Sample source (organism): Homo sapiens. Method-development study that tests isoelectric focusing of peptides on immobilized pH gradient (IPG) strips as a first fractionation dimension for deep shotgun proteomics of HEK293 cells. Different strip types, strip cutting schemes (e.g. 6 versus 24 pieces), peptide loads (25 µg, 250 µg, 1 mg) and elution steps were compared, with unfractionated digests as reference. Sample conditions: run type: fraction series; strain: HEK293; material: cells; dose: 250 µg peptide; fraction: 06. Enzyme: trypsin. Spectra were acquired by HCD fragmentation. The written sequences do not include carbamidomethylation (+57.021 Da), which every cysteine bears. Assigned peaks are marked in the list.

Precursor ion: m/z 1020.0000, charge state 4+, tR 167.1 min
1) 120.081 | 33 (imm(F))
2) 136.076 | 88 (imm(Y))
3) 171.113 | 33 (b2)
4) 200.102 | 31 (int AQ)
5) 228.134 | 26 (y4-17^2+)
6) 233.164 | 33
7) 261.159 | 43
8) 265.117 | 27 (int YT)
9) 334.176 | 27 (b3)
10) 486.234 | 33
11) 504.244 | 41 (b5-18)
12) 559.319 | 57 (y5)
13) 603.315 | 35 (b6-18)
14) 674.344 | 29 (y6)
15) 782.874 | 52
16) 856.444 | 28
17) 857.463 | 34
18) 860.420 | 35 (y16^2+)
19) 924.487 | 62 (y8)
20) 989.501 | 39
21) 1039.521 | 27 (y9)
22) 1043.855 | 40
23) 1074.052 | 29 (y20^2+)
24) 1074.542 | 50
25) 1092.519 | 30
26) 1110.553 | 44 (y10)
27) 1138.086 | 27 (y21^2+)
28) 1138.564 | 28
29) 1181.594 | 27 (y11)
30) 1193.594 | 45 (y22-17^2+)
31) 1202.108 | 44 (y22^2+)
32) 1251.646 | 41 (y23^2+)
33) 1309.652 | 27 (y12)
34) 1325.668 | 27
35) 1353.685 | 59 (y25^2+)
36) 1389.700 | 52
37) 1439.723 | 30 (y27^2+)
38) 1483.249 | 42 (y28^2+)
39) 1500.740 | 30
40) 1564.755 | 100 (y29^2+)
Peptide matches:
* AVYTSVQ(deam)AQYSTAGFVQQSNLLSHSVQAADHLDSISPR (0.35)
* AVYTSVQAQ(deam)YSTAGFVQQSNLLSHSVQAADHLDSISPR (0.30)
* AVYTSVQAQYSTAGFVQQSNLLSHSVQAADHLDSISPR picked at isotope +1 (0.20)
Taxon: Homo sapiens